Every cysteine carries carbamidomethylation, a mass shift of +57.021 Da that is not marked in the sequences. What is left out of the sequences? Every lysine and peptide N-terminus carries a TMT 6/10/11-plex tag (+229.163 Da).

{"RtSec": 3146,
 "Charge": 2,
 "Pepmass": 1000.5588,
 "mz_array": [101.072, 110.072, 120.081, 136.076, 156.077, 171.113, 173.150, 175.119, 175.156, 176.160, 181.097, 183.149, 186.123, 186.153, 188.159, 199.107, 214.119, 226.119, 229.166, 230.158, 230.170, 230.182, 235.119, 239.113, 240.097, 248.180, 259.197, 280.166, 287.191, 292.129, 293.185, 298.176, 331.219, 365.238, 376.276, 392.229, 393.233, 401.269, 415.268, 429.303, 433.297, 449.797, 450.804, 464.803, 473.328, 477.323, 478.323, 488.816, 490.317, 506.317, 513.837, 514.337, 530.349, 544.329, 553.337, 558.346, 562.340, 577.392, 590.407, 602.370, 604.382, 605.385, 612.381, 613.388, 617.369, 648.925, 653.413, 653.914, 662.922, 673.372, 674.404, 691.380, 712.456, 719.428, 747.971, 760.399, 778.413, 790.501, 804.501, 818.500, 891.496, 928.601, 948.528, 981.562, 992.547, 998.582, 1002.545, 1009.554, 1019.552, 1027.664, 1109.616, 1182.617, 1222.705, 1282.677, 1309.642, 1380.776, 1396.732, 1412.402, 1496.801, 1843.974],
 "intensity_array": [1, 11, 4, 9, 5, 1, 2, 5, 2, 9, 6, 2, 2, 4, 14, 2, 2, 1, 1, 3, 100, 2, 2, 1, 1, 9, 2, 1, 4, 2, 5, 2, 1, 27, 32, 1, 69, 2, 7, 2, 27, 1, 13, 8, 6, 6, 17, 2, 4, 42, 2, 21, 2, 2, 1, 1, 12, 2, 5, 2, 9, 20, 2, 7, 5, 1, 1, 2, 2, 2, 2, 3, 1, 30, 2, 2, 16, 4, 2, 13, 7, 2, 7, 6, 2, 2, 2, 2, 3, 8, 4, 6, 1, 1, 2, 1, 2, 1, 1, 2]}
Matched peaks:
y1 +K	376.276
y2 +G	433.297
y3 +E	562.340
y4 +E	691.380
y5 +S	778.413
y6 +I	891.496
y7 +Q	1019.552
y8 +Y	1182.617
b1 +Y	393.233
b2 +I	506.317
b3 +V	605.385
b4 +N	719.428
b5 +V	818.500
b6 +Y	981.562
b7 +Q	1109.616
b8 +I	1222.705
y3-H2O	544.329
y4-H2O	673.372
y5-H2O	760.399
a1	365.238
a2	478.323
a3	577.392
a5	790.501
int VN-CO	186.123
int VN	214.119
int YQ	292.129
Q immonium	101.072
Y immonium	136.076
tag ion	230.170
Best match: YIVNVYQISEEGK, 99%
Mods: only the fixed ones
Formula: C86[13C]8H148N18[15N]2O27
Theoretical neutral mass: 1999.1032 Da
Precursor error: -0.1 ppm
Backbone bonds with an ion: 12 of 12
Protein match: Fibronectin (Fn1, P11276)
Stretches of unproven order: none

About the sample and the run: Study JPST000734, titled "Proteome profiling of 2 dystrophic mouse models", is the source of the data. The sample was prepared from Mus musculus. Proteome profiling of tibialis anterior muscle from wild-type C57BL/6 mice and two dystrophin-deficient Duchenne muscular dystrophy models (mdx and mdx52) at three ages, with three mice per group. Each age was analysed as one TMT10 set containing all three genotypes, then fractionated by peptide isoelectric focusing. Digest: trypsin. Acquisition: HCD on Q Exactive.